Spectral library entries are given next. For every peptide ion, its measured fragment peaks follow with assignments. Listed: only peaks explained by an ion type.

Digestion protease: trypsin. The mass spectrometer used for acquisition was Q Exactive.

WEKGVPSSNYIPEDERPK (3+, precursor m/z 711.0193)
129.102; 86 "y1-18",
136.076; 65 "Y immonium",
159.091; 9 "W immonium",
185.091; 7 "internal PS",
199.107; 8 "internal PE-28",
226.155; 7 "y2-18",
227.101; 7 "internal PE",
244.165; 7 "y2",
386.165; 7 "internal PSSN",
400.267; 6 "y3",
435.719; 20 "y7^2+",
529.310; 34 "y4",
549.228; 11 "internal PSSNY",
600.313; 17 "b5",
627.270; 14 "internal PEDER",
644.338; 15 "y5",
773.381; 11 "y6",
853.414; 9 "b8-18",
870.431; 100 "y7",
983.512; 7 "y8",
985.475; 19 "b9",
1148.536; 9 "b10"
Chance of being right: 99%